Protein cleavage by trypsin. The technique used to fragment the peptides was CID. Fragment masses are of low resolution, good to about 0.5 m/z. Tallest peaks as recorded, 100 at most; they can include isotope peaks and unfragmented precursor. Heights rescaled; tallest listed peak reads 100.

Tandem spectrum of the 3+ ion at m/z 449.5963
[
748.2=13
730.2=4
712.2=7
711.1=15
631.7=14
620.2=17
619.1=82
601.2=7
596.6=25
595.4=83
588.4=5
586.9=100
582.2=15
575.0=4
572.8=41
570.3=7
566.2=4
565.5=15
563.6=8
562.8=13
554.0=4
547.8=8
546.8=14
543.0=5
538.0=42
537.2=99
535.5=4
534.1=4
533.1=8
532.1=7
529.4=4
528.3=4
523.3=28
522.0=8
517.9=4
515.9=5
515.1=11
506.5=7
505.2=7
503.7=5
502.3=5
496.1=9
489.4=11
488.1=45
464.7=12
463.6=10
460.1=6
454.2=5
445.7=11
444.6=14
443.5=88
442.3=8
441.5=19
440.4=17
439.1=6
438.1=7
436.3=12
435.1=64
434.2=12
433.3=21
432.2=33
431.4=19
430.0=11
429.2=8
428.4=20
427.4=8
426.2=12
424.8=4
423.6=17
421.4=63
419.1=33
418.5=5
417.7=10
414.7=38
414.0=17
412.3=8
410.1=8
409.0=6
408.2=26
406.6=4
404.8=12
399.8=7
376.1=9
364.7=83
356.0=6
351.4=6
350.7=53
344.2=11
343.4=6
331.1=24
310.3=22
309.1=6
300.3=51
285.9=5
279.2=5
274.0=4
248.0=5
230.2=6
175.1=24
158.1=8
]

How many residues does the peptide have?
It contains 9 residues.

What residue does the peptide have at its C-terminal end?
It is arginine (R).

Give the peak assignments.
mz,ion
175.1,y(1) +R
421.4,y(3) +FV
310.3,y(5)++ +PT
344.2,b(1) +(tmt)-N
300.3,b(3)++ +VR
364.7,b(4)++ +E
537.2,b(7)++ +PTF
586.9,b(8)++ +V

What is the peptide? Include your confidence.
(tmt)-NVREPTFVR, confident

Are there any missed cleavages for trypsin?
The missed-cleavage count is 1, with no cut after R3.

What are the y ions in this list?
y1, y3 and y5.

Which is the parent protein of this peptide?
Diacylglycerol kinase zeta (Dgkz, Q80UP3), residues 164 to 172.

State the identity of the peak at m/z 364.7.
What appears at m/z 364.7 is b(4)++, namely the first 4 residues (NVRE), charge 2+.